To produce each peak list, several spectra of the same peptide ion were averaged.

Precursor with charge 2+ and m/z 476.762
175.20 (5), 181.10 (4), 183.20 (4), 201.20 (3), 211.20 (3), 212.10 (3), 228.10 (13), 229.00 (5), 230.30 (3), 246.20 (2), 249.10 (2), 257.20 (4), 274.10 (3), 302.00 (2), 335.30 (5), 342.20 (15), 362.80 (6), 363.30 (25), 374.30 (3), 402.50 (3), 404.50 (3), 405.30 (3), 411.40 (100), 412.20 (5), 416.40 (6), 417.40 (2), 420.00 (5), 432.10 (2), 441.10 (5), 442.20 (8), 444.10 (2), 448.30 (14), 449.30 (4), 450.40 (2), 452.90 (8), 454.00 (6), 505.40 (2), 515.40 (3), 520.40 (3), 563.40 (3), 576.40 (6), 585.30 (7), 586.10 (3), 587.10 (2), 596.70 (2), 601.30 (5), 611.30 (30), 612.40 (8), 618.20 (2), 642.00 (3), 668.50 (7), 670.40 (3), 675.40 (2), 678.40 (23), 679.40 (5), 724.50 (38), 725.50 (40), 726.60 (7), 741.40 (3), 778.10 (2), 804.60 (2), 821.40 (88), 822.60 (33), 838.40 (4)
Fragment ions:
mz,ion
335.30,y3 +STK
448.30,y4 +L
611.30,y5 +Y
724.50,y6 +L
821.40,y7 +P
411.40,y7++
342.20,b3 +MPL
505.40,b4 +Y
618.20,b5 +L
211.20,b2-H2O
201.20,a2
449.30,y4 iso1
612.40,y5 iso1
822.60,y7 iso1
Best candidate: MPLYLSTK
How sure: 0.99
Alternative assignments: -
Mods: none
Explained intensity: 55%
Source protein: Probable isocitrate dehydrogenase [NADP], mitochondrial (idp1, O14254)
Location: 236-243
Species: Schizosaccharomyces pombe

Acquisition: Source species: Schizosaccharomyces pombe. Which fragmentation method? CID. Fragment masses are of low resolution, good to about 0.5 m/z.